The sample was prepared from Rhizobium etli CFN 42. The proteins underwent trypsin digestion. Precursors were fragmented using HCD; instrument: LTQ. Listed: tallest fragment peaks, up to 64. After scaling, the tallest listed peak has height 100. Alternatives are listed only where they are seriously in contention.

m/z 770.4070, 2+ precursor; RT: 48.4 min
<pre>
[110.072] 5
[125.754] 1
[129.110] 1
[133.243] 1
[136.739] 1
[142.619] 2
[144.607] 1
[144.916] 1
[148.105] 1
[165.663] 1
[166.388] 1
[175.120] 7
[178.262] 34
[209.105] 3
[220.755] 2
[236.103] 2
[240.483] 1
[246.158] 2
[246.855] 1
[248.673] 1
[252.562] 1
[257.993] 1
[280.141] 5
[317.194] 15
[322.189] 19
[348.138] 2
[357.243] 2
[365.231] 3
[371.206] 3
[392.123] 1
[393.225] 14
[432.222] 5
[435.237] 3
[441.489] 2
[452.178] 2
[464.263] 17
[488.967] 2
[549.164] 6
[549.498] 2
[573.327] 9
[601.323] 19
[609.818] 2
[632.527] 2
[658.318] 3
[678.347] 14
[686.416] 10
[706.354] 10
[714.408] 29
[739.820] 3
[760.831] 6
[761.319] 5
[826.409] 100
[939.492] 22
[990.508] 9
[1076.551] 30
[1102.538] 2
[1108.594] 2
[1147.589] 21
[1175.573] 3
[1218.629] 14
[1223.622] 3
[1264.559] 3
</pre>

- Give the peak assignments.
  110.072 Imm-H | 175.120 y1 | 209.105 int. AH | 246.158 y2 | 280.141 int. AHA | 317.194 y3 | 322.189 b3 | 365.231 a4 | 393.225 b4 | 432.222 y4 | 464.263 b5 | 573.327 a6 | 601.323 b6 | 609.818 y12²⁺ | 658.318 y6 | 678.347 y13²⁺ | 686.416 a7 | 714.408 b7 | 826.409 y8 | 939.492 y9 | 1076.551 y10 | 1108.594 b11 | 1147.589 y11 | 1218.629 y12 | 1223.622 b12

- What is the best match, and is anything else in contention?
  LAHAAHLPAPEDAAR - 99%

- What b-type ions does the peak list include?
  b3, b4, b5, b6, b7, b11 and b12.

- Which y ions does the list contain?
  y1, y2, y3, y4, y6, y8, y9, y10, y11, y12 and y13.

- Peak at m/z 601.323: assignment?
  The signal at m/z 601.323 is annotated b6: the first 6 residues (LAHAAH), charge 1+.

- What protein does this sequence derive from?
  DNA polymerase III subunit gamma/tau (dnaX, Q2KDY5), residues 378 to 392.